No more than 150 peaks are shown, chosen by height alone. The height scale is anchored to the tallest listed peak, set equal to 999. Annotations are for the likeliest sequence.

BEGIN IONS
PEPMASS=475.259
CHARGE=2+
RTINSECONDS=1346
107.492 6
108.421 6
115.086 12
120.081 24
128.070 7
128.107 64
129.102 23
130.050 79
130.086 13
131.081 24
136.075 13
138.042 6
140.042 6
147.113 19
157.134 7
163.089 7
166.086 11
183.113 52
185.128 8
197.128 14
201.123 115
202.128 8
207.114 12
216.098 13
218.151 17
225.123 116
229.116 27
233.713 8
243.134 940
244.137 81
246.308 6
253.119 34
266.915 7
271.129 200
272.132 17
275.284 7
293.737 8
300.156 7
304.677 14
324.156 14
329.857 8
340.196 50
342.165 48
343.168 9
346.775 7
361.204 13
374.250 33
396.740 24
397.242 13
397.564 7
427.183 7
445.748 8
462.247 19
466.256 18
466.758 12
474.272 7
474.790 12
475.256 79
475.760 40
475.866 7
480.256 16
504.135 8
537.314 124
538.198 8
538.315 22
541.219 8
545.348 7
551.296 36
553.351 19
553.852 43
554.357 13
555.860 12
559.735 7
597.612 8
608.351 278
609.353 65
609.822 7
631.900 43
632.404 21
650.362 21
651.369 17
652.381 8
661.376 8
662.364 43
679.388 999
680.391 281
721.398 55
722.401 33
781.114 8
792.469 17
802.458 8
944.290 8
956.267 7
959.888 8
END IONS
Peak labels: y1 at 147.113; y2 at 218.151; y3 at 374.250; y4 at 537.314; y5 at 608.351; y5++ at 304.677; y6 at 679.388; y6++ at 340.196; y7 at 792.469; y7++ at 396.740; b2 at 271.129; b3 at 342.165; y1-H2O at 129.102; y1-NH3 at 130.086; y2-NH3 at 201.123; y6-NH3 at 662.364; b2-H2O at 253.119; b3-H2O at 324.156; a1 at 130.050; a2 at 243.134; precursor-H2O++ at 466.256; precursor++ at 475.256; IA-CO internal at 157.134; IA internal at 185.128; AAYR internal at 462.247; immonium Y at 136.075; y2-NH3 isotope at 202.128; a2 isotope at 244.137; b2 isotope at 272.132; b3 isotope at 343.168; y7++ isotope at 397.242; precursor-H2O++ isotope at 466.758; precursor++ isotope at 475.760; y4 isotope at 538.315; y5 isotope at 609.353; y6 isotope at 680.391
Top hit: (+42.01)-DIAAYRAK
Est. probability: 0.99
Mods: acetylation on the N-terminus
Monoisotopic mass: 948.5029 Da
Share of listed intensity explained: 80%

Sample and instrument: The sample material stems from Homo sapiens. Proteolysis was carried out with trypsin. MS2 fragmentation method: HCD.